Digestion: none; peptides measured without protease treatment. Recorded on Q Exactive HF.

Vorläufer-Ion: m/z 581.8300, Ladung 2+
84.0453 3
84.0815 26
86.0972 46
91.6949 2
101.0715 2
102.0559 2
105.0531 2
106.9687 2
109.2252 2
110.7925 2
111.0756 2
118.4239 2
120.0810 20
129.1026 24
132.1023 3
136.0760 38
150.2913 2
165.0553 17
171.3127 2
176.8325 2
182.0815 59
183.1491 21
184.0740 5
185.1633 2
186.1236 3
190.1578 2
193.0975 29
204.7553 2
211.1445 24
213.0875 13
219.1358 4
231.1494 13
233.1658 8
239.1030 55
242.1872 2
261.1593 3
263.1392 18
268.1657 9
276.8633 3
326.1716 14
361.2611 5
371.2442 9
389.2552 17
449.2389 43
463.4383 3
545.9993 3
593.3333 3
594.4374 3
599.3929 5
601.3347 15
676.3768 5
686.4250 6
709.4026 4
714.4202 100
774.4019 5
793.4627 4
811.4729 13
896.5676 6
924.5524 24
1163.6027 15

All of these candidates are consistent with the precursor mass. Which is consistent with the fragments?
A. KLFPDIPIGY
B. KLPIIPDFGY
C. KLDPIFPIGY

A

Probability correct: 0.99
Fragment assignments: 182.08 -> y1; 239.10 -> y2; 449.24 -> y4; 774.40 -> y7; 242.19 -> b2; 389.26 -> b3; 601.33 -> b5; 714.42 -> b6; 811.47 -> b7; 924.55 -> b8; 371.24 -> b3-H2O; 793.46 -> b7-H2O; 361.26 -> a3; 686.43 -> a6; 896.57 -> a8; 183.15 -> internal IP-CO; 211.14 -> internal IP; 213.09 -> internal PD; 233.17 -> internal LF-CO; 261.16 -> internal LF; 268.17 -> internal PIG; 326.17 -> internal PDI; 593.33 -> internal PDIPIG; 84.08 -> immonium K-NH3; 86.10 -> immonium L/I; 120.08 -> immonium F; 136.08 -> immonium Y